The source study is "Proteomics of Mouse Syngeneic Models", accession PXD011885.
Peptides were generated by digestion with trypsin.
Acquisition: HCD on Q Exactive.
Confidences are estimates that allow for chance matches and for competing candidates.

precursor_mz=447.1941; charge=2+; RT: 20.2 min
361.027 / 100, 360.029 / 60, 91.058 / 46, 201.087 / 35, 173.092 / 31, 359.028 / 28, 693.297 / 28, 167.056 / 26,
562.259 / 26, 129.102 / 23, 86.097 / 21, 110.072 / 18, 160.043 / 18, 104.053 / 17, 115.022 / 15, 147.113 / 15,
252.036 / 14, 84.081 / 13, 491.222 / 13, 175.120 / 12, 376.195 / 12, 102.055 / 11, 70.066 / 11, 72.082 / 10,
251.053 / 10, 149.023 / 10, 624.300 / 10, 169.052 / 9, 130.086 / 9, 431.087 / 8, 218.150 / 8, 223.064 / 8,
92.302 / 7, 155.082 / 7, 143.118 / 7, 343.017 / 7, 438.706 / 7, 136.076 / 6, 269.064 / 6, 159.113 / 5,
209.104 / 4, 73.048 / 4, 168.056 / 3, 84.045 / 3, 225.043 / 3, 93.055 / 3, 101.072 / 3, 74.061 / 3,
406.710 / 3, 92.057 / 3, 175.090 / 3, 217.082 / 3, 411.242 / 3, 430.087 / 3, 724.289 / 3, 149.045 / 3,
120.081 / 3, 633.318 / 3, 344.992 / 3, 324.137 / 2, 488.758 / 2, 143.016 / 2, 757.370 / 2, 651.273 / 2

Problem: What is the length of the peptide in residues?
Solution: It has 8 residues.

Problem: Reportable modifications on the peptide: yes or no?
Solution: No modifications to list.

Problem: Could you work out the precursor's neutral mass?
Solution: Mass (neutral) 892.374 Da, computed as (m/z − 1.00728) × 2.

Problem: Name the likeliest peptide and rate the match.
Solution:
* AEMADSNR (almost certain, 99%)

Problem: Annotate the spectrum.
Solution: immonium E-18 84.045, immonium E 102.055, immonium M 104.053, a2 173.092, y1 175.120, b2 201.087, y3 376.195, y4 491.222, y5 562.259, y6 693.297

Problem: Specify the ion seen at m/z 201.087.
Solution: m/z 201.087: b2, the first 2 residues (AE), charge 1+.

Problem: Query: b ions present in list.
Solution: b2.

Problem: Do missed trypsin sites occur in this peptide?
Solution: None.

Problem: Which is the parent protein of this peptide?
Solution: DNA (cytosine-5)-methyltransferase 1 (Dnmt1, P13864), residues 117 to 124.